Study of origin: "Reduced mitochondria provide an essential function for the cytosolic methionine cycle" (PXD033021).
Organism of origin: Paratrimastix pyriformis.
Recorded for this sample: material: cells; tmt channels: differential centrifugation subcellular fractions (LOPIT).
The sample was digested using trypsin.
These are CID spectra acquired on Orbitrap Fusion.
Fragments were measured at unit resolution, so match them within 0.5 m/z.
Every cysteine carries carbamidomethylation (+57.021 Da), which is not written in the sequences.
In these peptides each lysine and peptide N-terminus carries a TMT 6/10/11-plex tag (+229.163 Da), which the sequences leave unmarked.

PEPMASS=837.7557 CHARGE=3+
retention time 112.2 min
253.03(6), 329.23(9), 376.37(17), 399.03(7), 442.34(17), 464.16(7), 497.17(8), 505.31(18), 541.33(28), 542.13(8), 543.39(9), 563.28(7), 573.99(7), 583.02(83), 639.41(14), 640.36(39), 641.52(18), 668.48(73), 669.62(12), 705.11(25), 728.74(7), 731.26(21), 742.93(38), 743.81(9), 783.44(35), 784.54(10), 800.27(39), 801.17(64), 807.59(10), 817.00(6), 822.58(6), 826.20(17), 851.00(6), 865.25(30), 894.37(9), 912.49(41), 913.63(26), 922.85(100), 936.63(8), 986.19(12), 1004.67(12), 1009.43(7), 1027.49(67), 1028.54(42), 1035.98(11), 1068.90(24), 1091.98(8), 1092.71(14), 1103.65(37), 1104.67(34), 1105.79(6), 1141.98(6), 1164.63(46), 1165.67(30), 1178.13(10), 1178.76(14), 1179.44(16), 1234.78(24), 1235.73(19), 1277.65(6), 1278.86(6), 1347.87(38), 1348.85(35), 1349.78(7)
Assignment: VLVVCSTDMLHDEDYEK
Match probability: 99%
Mass error: +0.6 ppm; Explained intensity: 78%; Cleavages seen: 13 of 16; Precursor neutral mass: 2510.245 Da
Annotated peaks: b(1) = 329.23 | y(1) = 376.37 | b(2) = 442.34 | y(2) = 505.31 | b(3) = 541.33 | b(3) iso1 = 542.13 | b(8)-H2O++ = 543.39 | y(7)++ = 583.02 | y(8)++ = 639.41 | b(4) = 640.36 | b(4) iso1 = 641.52 | y(3) = 668.48 | y(3) iso1 = 669.62 | y(9)++ = 705.11 | y(16)+++ = 728.74 | b(11)++ = 742.93 | y(4) = 783.44 | y(4) iso1 = 784.54 | b(12)++ or b(5) = 800.27 | b(13)++ = 865.25 | y(5)-H2O = 894.37 | y(5) = 912.49 | y(5) iso1 = 913.63 | b(14)++ = 922.85 | y(13)++ = 936.63 | y(14)++ = 986.19 | y(6)-H2O = 1009.43 | y(6) = 1027.49 | y(6) iso1 = 1028.54 | b(16)++ = 1068.90 | y(16)++ = 1091.98 | b(8) = 1103.65 | y(7) = 1164.63 | y(7) iso1 = 1165.67 | b(9) = 1234.78 | b(9) iso1 = 1235.73 | y(8) = 1277.65 | b(10) = 1347.87 | b(10) iso1 = 1348.85